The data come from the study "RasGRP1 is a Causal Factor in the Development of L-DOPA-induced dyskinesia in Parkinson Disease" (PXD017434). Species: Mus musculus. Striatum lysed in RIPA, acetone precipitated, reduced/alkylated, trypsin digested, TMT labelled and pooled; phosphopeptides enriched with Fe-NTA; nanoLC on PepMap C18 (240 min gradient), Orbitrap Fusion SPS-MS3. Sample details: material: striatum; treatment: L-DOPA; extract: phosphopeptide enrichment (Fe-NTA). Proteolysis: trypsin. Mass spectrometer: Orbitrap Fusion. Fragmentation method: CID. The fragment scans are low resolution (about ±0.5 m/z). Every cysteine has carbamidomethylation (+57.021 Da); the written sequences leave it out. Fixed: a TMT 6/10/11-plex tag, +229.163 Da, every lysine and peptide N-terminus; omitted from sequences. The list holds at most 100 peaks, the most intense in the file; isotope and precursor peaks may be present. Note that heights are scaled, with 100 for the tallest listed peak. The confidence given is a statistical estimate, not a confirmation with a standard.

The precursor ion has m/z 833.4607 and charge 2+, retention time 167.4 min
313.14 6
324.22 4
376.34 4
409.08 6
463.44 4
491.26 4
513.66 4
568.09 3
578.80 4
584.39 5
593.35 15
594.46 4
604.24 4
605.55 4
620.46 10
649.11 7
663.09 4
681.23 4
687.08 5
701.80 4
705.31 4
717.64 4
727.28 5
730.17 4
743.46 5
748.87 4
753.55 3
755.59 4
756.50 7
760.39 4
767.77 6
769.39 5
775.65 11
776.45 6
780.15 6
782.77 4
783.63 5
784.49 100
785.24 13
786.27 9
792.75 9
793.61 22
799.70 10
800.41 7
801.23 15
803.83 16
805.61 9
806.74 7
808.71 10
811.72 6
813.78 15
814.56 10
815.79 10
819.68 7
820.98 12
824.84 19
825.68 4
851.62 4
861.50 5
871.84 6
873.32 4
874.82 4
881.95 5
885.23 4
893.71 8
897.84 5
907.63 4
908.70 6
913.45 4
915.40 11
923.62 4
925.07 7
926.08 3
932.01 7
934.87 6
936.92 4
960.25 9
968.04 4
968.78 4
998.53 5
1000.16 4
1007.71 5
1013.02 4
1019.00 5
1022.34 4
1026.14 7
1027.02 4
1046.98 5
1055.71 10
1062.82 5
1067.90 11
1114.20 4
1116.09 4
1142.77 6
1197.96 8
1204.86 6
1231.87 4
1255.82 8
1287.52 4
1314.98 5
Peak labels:
998.53	y10
1055.71	y11
1142.77	y12
1255.82	y13
593.35	b3-H2O
784.49	parent-H3PO4++
594.46	b3-H2O isotope
Call: T[Phospho]LSGPVTGLLATAR (85%) or anything else (15%)
Modifications: phosphorylation on T1
Molecular formula: C67[13C]4H126N18[15N]O24P
Calculated mass: 1664.9065 Da
Backbone bonds with an ion: 4 of 13
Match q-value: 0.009
Species: Mus musculus
Observed mass: 1664.907 Da
Residues whose order the peaks leave open: P5-R14